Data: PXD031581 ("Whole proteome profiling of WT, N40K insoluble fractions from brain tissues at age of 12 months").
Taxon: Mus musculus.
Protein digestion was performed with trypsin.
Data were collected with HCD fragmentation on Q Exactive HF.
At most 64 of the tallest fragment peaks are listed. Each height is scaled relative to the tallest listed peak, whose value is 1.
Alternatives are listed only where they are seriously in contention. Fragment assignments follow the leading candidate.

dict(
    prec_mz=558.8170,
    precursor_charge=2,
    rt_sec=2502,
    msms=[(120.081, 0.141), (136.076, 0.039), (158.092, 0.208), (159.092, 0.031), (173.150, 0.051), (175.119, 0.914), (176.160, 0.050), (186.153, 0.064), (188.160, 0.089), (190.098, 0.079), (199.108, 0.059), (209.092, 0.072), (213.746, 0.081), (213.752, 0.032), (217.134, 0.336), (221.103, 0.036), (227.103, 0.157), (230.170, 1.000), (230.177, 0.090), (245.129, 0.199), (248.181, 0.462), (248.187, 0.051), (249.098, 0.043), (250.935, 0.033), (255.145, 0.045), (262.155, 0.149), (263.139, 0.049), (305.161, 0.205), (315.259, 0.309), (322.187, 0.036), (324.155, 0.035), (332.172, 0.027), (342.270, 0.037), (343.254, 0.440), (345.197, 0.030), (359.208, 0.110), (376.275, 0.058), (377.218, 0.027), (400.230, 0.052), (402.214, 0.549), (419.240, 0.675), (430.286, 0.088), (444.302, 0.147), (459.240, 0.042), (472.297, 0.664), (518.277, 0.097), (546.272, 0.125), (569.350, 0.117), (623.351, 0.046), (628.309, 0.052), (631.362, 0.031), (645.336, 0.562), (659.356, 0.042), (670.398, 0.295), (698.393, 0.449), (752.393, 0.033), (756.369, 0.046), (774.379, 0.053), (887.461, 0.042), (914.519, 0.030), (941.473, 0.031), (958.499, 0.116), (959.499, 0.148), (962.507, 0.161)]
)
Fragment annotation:
- 120.081: Imm-F
- 158.092: y1-NH3
- 175.119: y1
- 199.108: int. EP-CO
- 209.092: int. EP-H2O
- 217.134: int. PF-CO
- 227.103: int. EP
- 230.170: intact tag
- 245.129: int. PF
- 305.161: y2-NH3
- 315.259: a1
- 322.187: y2
- 324.155: int. PEP
- 343.254: b1
- 402.214: y3-NH3
- 419.240: y3
- 444.302: a2
- 472.297: b2
- 569.350: b3
- 628.309: y5-NH3
- 645.336: y5
- 670.398: a4
- 698.393: b4
- 756.369: y6-H2O
- 774.379: y6
What it could be:
1. (tmt)-IEPEPFR, 99%
Mods: a TMT 6/10/11-plex tag on the N-terminus | Molecular formula: C49[13C]4H82N11[15N]O14 | Intensity explained: 73% | Cleavages seen: 6 of 6 | Residues the ladder does not order: none
Looks chimeric with: (tmt)-DNSIQHEFSLTR [z=3] - b2 459.240, b3 546.272, y5 623.351, b4 659.356, y6 752.393